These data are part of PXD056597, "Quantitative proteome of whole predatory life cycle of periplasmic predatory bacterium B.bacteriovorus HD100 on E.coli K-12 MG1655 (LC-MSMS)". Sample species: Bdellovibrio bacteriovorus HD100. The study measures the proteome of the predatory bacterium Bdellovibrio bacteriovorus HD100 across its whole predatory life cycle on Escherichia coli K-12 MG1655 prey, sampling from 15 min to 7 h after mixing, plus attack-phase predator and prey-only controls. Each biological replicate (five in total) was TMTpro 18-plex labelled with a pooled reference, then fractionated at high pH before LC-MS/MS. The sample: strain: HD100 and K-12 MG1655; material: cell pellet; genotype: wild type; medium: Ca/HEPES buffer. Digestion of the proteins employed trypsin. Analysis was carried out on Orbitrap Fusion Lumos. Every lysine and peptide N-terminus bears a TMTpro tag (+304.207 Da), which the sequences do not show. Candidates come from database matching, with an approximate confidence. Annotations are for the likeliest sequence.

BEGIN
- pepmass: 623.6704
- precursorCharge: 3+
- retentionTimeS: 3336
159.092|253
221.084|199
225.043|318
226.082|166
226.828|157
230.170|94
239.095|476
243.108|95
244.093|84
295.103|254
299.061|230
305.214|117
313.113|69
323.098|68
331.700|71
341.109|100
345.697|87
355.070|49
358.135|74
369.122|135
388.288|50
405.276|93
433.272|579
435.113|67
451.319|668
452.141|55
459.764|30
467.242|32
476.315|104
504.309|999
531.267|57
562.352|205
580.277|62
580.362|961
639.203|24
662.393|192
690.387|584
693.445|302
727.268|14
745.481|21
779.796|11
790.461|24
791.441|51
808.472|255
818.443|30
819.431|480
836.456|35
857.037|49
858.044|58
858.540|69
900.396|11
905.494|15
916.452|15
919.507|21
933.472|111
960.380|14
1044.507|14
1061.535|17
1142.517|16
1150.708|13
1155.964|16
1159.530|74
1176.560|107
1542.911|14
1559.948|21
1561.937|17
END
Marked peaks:
| m/z | ion |
|---|---|
| 451.319 | y1 |
| 580.362 | y2 |
| 693.445 | y3 |
| 808.472 | y4 |
| 433.272 | b1 |
| 504.309 | b2 |
| 690.387 | b3 |
| 819.431 | b4 |
| 933.472 | b5 |
| 1061.535 | b6 |
| 1176.560 | b7 |
| 562.352 | y2-18 |
| 790.461 | y4-18 |
| 791.441 | y4-17 |
| 919.507 | y5-17 |
| 459.764 | y5-18^2 |
| 916.452 | b5-17 |
| 1044.507 | b6-17 |
| 1159.530 | b7-17 |
| 405.276 | a1 |
| 476.315 | a2 |
| 662.393 | a3 |
| 226.082 | int EN-18 |
| 243.108 | int NQ |
| 244.093 | int EN |
| 358.135 | int NQD |
| 159.092 | imm. W |
| 305.214 | whole tag |
Possible sequences:
1) QAWENQDIEK: 0.99
Modified residues: only the fixed ones | Chemical formula: C70[13C]14H131N17[15N]4O26 | Theoretical neutral mass: 1867.9925 Da | Precursor error: -1.7 ppm | Matched intensity: 68% | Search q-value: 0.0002 | Protein: Uncharacterized conserved (Bd1075, Q6MNZ7) | Position in protein: 211-220 | Taxon: Bdellovibrio bacteriovorus